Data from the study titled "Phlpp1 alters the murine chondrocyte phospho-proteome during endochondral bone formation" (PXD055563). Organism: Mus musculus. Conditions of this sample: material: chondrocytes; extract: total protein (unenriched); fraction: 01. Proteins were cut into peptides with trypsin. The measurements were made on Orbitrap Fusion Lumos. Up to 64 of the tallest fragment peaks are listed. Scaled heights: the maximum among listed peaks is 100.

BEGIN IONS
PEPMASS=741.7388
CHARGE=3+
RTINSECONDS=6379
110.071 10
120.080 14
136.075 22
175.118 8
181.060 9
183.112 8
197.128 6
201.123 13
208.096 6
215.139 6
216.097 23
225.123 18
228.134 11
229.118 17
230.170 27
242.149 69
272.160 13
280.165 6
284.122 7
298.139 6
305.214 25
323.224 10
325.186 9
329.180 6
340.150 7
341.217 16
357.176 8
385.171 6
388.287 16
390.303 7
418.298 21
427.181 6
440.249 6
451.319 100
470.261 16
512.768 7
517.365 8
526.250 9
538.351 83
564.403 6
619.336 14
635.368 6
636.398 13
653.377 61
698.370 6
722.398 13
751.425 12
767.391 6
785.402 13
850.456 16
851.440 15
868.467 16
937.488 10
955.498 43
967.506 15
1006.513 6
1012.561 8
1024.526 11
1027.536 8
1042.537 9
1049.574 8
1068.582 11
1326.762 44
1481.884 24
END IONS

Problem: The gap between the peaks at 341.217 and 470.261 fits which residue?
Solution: The residue matching the gap of 129.044 is glutamate (E), residue mass 129.043.

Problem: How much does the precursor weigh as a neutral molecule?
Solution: 2222.195 Da. Working: subtract the proton mass 1.00728 from the m/z, then multiply by 3.

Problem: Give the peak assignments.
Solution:
y1: 451.319
y2: 538.351
y3: 653.377
y5: 868.467
y6: 955.498
y7: 1068.582
b2: 242.149
b3: 341.217
b4: 470.261
b6: 698.370
b7: 785.402
b10: 1042.537
y3-H2O: 635.368
y4-H2O: 722.398
y5-H2O: 850.456
y5-NH3: 851.440
y6-H2O: 937.488
b2-NH3: 225.123
b7-H2O: 767.391
b9-H2O: 967.506
b10-H2O: 1024.526
int. VT-H2O: 183.112
int. VT: 201.123
int. SQ: 216.097
int. QV: 228.134
int. VE: 229.118
int. TGL: 272.160
int. LSQ: 329.180
int. QVE: 357.176
whole tag: 305.214

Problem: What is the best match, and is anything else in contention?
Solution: {"LQVELDSVTGLLSQSDSK(+304.21)": "99%"}

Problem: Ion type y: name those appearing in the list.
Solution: y1, y2, y3, y5, y6 and y7.

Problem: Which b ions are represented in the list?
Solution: b2, b3, b4, b6, b7 and b10.

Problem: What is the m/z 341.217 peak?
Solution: m/z 341.217 is assigned as b3, that is, the first 3 residues (LQV), charge 1+.